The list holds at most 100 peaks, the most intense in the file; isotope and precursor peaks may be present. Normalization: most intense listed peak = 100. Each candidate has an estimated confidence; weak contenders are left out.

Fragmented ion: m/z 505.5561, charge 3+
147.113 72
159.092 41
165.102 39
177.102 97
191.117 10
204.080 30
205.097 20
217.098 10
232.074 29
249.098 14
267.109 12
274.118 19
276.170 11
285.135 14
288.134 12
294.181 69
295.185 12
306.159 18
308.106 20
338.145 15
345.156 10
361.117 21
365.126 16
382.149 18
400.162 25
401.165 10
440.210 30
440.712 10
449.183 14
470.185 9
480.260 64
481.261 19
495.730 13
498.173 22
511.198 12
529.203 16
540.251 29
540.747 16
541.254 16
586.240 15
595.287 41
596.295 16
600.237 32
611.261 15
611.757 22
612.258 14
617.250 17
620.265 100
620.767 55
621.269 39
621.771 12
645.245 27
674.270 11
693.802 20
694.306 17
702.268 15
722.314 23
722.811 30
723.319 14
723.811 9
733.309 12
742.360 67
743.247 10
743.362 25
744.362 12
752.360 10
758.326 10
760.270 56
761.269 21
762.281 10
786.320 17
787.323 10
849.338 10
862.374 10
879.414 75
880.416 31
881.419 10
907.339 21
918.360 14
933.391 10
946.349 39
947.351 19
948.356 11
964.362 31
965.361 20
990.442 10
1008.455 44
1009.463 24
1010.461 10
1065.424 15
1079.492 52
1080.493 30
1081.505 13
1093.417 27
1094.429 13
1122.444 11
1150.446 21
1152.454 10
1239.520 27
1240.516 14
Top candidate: AGFC(+57.02)AEHFDWFK 0.99
Formula: C72H91N17O18S; Bonds covered: 11 of 11; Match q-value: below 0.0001; Precursor neutral mass: 1513.646 Da; Stretches of unproven order: none
Assignments: y1 at 147.11, y2 at 294.18, y3 at 480.26, y4 at 595.29, y5 at 742.36, y6 at 879.41, y6++ at 440.21, y7 at 1008.46, y8 at 1079.49, y8++ at 540.25, y9 at 1239.52, y9++ at 620.27, y10++ at 693.80, y11++ at 722.31, y2-H2O at 276.17, y7-H2O at 990.44, y7-H2O++ at 495.73, y9-H2O++ at 611.26, y9-NH3++ at 611.76, int(GF-CO) at 177.10, int(C(+57.02)A-CO) at 204.08, int(GF) at 205.10, int(C(+57.02)A) at 232.07, int(EH-H2O) at 249.10, int(EH) at 267.11, int(HF) at 285.14, int(FC(+57.02)) at 308.11, int(AEH) at 338.15, int(C(+57.02)AE) at 361.12, int(GFC(+57.02)) at 365.13, int(HFD) at 400.16, int(FDW) at 449.18, int(C(+57.02)AEH) at 498.17, int(EHFD) at 529.20, int(HFDW) at 586.24, imm. W at 159.09, y2 iso1 at 295.19, int(HFD) iso1 at 401.17, y6++ iso1 at 440.71, y3 iso1 at 481.26, y8++ iso1 at 540.75, y8++ iso2 at 541.25, y4 iso1 at 596.30, y9-NH3++ iso1 at 612.26, y9++ iso1 at 620.77, y9++ iso2 at 621.27, y9++ iso3 at 621.77, y10++ iso1 at 694.31, y11++ iso1 at 722.81, y11++ iso2 at 723.32, y5 iso1 at 743.36, y5 iso2 at 744.36, y6 iso1 at 880.42, y6 iso2 at 881.42, y7 iso1 at 1009.46, y7 iso2 at 1010.46, y8 iso1 at 1080.49, y8 iso2 at 1081.51, y9 iso1 at 1240.52

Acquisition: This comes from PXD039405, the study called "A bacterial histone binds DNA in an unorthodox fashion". Sample details: organism: Bdellovibrio bacteriovorus; material: cells; extract: whole cell extract; method: Q Exactive, HCD, 120 min gradient. Proteins were subjected to digestion with trypsin. Tandem mass spectra were obtained by HCD.